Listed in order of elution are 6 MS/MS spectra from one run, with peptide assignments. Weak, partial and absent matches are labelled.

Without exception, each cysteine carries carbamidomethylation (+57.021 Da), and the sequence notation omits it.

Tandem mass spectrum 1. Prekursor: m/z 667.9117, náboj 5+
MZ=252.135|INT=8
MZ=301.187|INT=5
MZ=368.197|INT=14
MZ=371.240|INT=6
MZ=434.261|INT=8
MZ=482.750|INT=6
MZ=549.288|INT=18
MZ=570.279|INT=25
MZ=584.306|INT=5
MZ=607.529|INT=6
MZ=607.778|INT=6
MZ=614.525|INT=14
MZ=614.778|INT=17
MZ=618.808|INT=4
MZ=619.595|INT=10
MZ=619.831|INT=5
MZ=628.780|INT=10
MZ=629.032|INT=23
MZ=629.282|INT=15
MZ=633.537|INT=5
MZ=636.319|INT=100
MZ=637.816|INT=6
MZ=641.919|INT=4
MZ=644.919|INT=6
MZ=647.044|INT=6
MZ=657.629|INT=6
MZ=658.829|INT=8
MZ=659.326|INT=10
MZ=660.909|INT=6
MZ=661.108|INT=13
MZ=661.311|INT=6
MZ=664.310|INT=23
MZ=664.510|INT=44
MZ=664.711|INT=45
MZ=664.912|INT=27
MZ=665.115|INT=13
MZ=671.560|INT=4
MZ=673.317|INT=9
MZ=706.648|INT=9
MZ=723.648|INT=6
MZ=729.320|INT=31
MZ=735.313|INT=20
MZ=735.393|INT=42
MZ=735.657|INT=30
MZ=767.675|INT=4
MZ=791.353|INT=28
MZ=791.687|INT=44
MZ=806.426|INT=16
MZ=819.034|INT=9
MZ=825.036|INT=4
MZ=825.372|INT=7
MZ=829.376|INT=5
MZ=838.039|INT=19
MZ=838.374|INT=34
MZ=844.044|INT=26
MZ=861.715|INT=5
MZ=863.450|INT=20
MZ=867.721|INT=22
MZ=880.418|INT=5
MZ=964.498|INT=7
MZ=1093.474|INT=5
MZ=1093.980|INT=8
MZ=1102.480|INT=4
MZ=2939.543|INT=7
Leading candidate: KTDGSTT(+79.97)PAYAHGQHHSIFSPATGAVSDSSLK 25% / KTDGS(+79.97)TTPAYAHGQHHSIFSPATGAVSDSSLK 20% / KTDGSTTPAYAHGQHHSIFS(+79.97)PATGAVSDSSLK 10% / KTDGSTTPAY(+79.97)AHGQHHSIFSPATGAVSDSSLK 10% / none of these 35%
Neutral mass: 3334.522 Da
Marked peaks (top candidate):
  368.197 y7++
  434.261 y4
  482.750 y10++
  549.288 y5
  619.595 b17+++
  636.319 y6
  664.310 precursor-H2O^5
  664.510 precursor-NH3^5
  664.711 precursor-NH3^5 isotope
  664.912 precursor-NH3^5 2nd isotope
  665.115 precursor-NH3^5 3rd isotope
  673.317 b7-H3PO4
  735.393 y7
  767.675 b21+++
  791.353 b22+++
  791.687 b22+++ isotope
  806.426 y8
  825.036 b23+++
  825.372 b23+++ isotope
  844.044 b24+++
  863.450 y9
  867.721 b25+++
  964.498 y10
  1093.474 b20-H2O++
  1093.980 b20-H2O++ isotope
  1102.480 b20++

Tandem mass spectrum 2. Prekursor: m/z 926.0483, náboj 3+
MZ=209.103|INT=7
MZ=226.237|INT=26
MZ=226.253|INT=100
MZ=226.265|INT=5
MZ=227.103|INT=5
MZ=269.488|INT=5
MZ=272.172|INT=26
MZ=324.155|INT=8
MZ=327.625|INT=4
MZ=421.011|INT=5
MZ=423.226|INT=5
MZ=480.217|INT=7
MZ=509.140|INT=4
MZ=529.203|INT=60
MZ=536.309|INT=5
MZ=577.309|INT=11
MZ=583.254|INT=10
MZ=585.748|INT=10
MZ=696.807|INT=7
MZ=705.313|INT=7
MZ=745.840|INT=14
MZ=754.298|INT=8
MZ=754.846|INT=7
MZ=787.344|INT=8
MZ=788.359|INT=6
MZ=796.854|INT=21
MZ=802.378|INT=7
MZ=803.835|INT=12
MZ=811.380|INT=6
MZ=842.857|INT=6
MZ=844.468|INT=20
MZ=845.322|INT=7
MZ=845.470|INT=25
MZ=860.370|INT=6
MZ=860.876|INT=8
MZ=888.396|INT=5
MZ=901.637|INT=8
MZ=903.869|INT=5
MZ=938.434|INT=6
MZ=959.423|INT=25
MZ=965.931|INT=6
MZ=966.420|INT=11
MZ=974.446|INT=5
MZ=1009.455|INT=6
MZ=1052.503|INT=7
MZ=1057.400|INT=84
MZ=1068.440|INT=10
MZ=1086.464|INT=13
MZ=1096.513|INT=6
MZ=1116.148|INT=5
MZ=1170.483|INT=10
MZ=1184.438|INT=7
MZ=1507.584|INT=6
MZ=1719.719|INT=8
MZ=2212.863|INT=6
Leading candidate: LEDKDGETS(+79.97)EPPEVIPDYENS(+79.97)PR 85% / LEDKDGET(+79.97)SEPPEVIPDYENS(+79.97)PR 5%
Formula: C111H172N28O51P2; Calculated mass: 2775.1201 Da; Precursor error: +1.1 ppm; From protein: Cyclin-dependent kinase F-1 (CDKF-1, O80345); Protein positions: 188-210; Neutral mass: 2775.123 Da
Marked peaks (top candidate):
  227.103 int. EP
  272.172 y2
  324.155 int. EPP
  423.226 int. PPEV
  480.217 y8-H3PO4++
  529.203 y8++
  536.309 int. PPEVI
  585.748 y9++
  705.313 b13-H3PO4++
  754.298 b13++
  754.846 b14-H3PO4++
  787.344 b7
  796.854 y13++
  803.835 b14++
  811.380 b15-H3PO4++
  845.322 y6
  860.370 b15++
  860.876 b15++ isotope
  888.396 b8
  959.423 y8-H3PO4
  966.420 b17++
  1057.400 y8
  1086.464 b10-H3PO4
  1170.483 y9
  1184.438 b10
  1507.584 b13
  1719.719 b15

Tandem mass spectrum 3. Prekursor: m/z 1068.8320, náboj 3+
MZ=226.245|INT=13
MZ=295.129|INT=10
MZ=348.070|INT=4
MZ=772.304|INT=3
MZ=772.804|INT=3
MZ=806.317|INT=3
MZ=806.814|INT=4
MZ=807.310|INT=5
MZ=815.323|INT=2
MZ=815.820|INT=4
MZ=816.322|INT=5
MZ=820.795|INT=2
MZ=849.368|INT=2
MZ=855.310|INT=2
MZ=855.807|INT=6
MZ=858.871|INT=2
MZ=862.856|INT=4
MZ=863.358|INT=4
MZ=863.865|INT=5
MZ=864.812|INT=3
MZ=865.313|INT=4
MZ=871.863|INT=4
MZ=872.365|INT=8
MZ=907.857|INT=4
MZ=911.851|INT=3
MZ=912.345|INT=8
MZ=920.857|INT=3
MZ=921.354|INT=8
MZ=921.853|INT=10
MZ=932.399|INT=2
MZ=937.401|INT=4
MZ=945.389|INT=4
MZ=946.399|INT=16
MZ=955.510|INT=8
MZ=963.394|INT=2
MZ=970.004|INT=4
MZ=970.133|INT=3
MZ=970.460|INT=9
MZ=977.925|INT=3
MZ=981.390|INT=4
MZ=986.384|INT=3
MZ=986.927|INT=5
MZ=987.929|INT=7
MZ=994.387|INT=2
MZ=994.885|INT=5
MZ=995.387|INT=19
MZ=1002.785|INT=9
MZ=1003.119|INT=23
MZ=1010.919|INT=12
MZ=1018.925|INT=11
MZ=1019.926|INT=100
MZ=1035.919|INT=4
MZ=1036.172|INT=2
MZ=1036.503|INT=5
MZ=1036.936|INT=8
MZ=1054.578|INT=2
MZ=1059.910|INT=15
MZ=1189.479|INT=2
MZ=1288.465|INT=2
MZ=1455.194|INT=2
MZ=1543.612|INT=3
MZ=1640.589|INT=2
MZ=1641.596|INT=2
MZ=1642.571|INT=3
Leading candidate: VVPTNQDS(+79.97)DTEPKKETEGDVPSPADVIEK 25% / VVPT(+79.97)NQDSDTEPKKETEGDVPSPADVIEK 20% / VVPTNQDSDT(+79.97)EPKKETEGDVPSPADVIEK 10% / none of these 45%
Neutral mass: 3203.474 Da
Marked peaks (top candidate):
  921.354 b8
  955.510 y9
  970.004 y18++
  1002.785 y27+++
  1003.119 y27+++ isotope
  1036.172 precursor-H3PO4+++
  1036.503 precursor-H3PO4+++ isotope
  1054.578 y10

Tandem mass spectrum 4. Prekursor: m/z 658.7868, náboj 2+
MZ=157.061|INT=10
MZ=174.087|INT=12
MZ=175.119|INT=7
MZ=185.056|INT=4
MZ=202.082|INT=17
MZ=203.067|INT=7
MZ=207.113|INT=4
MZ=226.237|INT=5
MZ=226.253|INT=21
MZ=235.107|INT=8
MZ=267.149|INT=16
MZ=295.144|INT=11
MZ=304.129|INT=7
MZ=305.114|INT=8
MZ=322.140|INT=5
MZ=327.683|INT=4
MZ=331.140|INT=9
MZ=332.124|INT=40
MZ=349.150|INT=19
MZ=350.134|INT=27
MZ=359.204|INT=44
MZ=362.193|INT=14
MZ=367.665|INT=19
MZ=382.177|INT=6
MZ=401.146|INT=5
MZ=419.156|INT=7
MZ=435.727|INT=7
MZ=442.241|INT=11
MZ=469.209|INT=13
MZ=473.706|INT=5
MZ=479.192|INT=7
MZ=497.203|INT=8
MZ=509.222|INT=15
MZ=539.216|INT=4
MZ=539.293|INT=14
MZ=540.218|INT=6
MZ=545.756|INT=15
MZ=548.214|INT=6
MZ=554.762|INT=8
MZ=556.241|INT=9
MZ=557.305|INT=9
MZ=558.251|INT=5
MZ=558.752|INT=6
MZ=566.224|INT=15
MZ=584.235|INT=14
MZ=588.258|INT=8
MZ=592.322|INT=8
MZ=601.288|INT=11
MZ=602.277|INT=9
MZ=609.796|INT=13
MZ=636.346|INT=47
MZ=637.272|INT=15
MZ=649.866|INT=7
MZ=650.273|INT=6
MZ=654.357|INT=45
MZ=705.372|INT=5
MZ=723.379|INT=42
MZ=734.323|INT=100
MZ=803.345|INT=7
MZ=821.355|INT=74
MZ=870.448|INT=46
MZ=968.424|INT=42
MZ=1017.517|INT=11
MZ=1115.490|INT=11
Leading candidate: NSFFSPPT(+79.97)PSR 95%
Formula: C56H82N15O20P; Calculated mass: 1315.5598 Da; Precursor error: -0.6 ppm; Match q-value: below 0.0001; Neutral mass: 1315.559 Da
Marked peaks:
  174.087 a2
  175.119 y1
  185.056 b2-NH3
  202.082 b2
  207.113 int. SF-CO
  235.107 int. SF
  267.149 int. FF-CO
  295.144 int. FF
  331.140 b3-H2O
  332.124 b3-NH3
  349.150 b3
  359.204 y3
  362.193 y7-H3PO4++
  367.665 y6++
  382.177 int. SFF
  435.727 y8-H3PO4++
  442.241 y4-H3PO4
  469.209 int. SFFS
  479.192 b4-NH3
  539.293 y5-H3PO4
  540.218 y4
  558.251 y9++
  558.752 y9++ isotope
  566.224 b5-NH3
  609.796 precursor-H3PO4++
  636.346 y6-H3PO4
  637.272 y5
  650.273 precursor-NH3++
  723.379 y7-H3PO4
  734.323 y6
  803.345 y7-H2O
  821.355 y7
  870.448 y8-H3PO4
  968.424 y8
  1017.517 y9-H3PO4
  1115.490 y9

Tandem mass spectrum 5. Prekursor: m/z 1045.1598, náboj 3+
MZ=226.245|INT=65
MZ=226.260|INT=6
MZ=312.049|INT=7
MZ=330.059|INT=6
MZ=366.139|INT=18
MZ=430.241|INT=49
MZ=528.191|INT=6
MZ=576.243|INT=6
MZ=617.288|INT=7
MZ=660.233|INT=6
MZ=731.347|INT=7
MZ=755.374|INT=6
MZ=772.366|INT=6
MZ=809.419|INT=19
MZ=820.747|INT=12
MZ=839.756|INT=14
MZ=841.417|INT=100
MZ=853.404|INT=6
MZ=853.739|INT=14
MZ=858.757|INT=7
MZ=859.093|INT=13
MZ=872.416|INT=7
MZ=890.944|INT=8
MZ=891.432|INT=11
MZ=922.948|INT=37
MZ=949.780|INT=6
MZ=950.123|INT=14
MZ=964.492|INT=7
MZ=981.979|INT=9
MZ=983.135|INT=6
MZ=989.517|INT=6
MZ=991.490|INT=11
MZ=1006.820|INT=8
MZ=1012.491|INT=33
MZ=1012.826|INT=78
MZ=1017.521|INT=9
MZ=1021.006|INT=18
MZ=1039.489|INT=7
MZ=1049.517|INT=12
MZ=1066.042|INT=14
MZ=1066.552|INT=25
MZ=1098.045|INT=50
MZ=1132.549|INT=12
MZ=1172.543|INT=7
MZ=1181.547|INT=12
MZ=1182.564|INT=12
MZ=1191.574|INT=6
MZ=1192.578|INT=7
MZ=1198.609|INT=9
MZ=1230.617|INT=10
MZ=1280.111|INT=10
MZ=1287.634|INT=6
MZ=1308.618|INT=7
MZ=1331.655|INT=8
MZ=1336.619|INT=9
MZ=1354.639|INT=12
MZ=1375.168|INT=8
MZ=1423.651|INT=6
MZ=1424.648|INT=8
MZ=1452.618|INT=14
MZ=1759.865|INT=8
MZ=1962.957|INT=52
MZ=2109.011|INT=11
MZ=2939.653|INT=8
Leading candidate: GMVSSGGPVS(+79.97)PGPVYPGGRPGAGGLMPGM(+15.99)PGTR 85% / GMVSSGGPVS(+79.97)PGPVYPGGRPGAGGLM(+15.99)PGMPGTR 5%
Formula: C130H210N39O43PS3; Calculated mass: 3132.4344 Da; Precursor error: +7.4 ppm; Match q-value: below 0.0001; Neutral mass: 3132.458 Da
Marked peaks (top candidate):
  430.241 y4
  576.243 b7
  731.347 y7
  755.374 y16-H2O++
  772.366 b9
  809.419 y18-CH4SO++
  841.417 y18++
  890.944 y19-CH4SO++
  922.948 y19++
  1012.491 precursor-H3PO4+++
  1012.826 precursor-H3PO4+++ isotope
  1017.521 y22-CH4SO++
  1021.006 y21++
  1049.517 y22++
  1066.042 y23-CH4SO++
  1066.552 y23-CH4SO++ isotope
  1098.045 y23++
  1132.549 y24-H3PO4++
  1172.543 y24-H2O++
  1181.547 y24++
  1191.574 b14-H3PO4
  1192.578 b14-H3PO4 isotope
  1230.617 y26-H3PO4++
  1287.634 y28-H3PO4++
  1336.619 y28++
  1354.639 b15-H3PO4
  1423.651 y30++
  1452.618 b15

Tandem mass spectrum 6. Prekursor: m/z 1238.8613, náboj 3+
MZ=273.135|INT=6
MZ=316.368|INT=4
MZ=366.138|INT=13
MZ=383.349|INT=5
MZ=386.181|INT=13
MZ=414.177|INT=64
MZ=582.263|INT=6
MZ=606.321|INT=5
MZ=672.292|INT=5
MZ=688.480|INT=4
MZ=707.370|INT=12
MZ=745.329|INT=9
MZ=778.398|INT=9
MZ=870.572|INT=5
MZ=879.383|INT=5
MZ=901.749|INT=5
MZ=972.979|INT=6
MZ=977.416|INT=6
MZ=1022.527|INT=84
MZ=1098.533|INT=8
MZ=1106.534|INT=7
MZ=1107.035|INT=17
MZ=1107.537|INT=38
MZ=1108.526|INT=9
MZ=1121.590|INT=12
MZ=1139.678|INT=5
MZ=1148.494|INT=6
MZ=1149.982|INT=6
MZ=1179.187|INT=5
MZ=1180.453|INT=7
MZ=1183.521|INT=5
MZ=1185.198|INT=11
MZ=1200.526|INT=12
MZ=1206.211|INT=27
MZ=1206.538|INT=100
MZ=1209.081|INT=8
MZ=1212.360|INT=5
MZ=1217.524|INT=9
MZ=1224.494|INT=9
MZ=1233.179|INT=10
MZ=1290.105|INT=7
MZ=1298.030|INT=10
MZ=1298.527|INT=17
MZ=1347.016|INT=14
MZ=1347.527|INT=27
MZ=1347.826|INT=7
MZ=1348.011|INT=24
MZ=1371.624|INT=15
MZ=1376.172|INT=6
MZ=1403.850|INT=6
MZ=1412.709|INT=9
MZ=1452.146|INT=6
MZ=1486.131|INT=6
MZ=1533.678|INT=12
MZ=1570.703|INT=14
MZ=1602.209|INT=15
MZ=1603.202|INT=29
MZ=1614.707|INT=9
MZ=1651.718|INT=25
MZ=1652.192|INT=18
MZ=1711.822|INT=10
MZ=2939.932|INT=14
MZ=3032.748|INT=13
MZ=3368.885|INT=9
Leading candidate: (+42.01)-AYHPAYT(+79.97)ETM(+15.99)SMGGGSSHGGGQQYVPFATSSGSLR 35% / (+42.01)-AYHPAYTET(+79.97)M(+15.99)SMGGGSSHGGGQQYVPFATSSGSLR 15% / (+42.01)-AYHPAYTETM(+15.99)S(+79.97)MGGGSSHGGGQQYVPFATSSGSLR 15% / (+42.01)-AYHPAYTETM(+15.99)SMGGGSS(+79.97)HGGGQQYVPFATSSGSLR 10% / none of these 25%
Neutral mass: 3713.562 Da
Marked peaks (top candidate):
  386.181 a3
  414.177 b3
  582.263 b5
  606.321 y6
  707.370 y7
  745.329 b6
  778.398 y8
  1022.527 y10
  1121.590 y11
  1206.211 precursor-H3PO4+++
  1206.538 y25++
  1217.524 precursor-CH4SO+++
  1233.179 precursor-NH3+++
  1298.030 b25-H3PO4++
  1298.527 b25-H3PO4++ isotope
  1347.016 b25++
  1347.527 b25++ isotope
  1412.709 y13
  1602.209 y32-H3PO4++
  1711.822 y17

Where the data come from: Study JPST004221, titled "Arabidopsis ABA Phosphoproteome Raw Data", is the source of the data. Source organism: Arabidopsis thaliana. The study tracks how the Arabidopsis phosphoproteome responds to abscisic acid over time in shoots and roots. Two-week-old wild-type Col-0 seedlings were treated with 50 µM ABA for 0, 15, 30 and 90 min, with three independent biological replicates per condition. Sample conditions: strain: Col-0; genotype: wild type; material: root; treatment: abscisic acid (ABA); dose: 50 µM; time: 0 min; extract: phosphopeptide enrichment (HAMMOC). The sample was digested using trypsin. Spectra were recorded on Q Exactive using HCD fragmentation.